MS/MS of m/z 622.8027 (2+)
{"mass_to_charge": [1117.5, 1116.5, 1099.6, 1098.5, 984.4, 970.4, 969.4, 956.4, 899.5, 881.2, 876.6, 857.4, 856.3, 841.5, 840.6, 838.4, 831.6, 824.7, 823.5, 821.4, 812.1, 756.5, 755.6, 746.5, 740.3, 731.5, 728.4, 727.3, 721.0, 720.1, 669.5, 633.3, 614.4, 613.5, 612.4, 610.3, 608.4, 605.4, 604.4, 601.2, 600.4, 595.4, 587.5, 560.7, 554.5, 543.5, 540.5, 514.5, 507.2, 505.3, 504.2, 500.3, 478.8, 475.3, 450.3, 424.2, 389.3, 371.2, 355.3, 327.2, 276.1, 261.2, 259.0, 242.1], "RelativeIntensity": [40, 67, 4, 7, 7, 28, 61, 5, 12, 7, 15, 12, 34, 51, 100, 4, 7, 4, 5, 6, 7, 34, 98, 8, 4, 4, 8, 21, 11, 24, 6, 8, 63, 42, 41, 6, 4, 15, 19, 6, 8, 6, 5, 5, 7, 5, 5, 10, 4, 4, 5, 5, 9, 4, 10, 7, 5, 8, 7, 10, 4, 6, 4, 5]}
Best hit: KFIEDGMYGGK
Certainty: 0.99
Elemental formula: C56H85N13O17S
Precursor error: +0.1 ppm
Backbone bonds with an ion: 7 of 10
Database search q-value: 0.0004
Observed mass: 1243.591 Da
Residues the ladder does not order: G6-M7, G9-K11
Peak identities: [(261.2, "y3"), (424.2, "y4"), (612.4, "y6"), (727.3, "y7"), (856.3, "y8"), (969.4, "y9"), (1116.5, "y10"), (276.1, "b2"), (389.3, "b3"), (633.3, "b5"), (821.4, "b7"), (984.4, "b8"), (838.4, "y8-H2O"), (371.2, "b3-H2O"), (500.3, "b4-H2O"), (956.4, "a8"), (613.5, "parent-H2O++"), (728.4, "y7 M+1"), (857.4, "y8 M+1"), (970.4, "y9 M+1"), (1117.5, "y10 M+1")]

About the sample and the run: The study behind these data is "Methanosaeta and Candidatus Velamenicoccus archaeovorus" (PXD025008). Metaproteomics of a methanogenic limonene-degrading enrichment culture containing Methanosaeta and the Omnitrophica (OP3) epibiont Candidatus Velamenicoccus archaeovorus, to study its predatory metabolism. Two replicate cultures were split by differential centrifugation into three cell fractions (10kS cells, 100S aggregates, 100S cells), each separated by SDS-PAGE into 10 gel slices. Sample conditions: run type: fraction series; organism: Methanosaeta and Candidatus Velamenicoccus archaeovorus (enrichment culture); material: cells; medium: methanogenic medium with limonene as carbon source; fraction: gel slice 10. The enzyme used for digestion was trypsin. Fragmentation by CID; spectra measured on LTQ Orbitrap Velos. Fragment masses are of low resolution, good to about 0.5 m/z.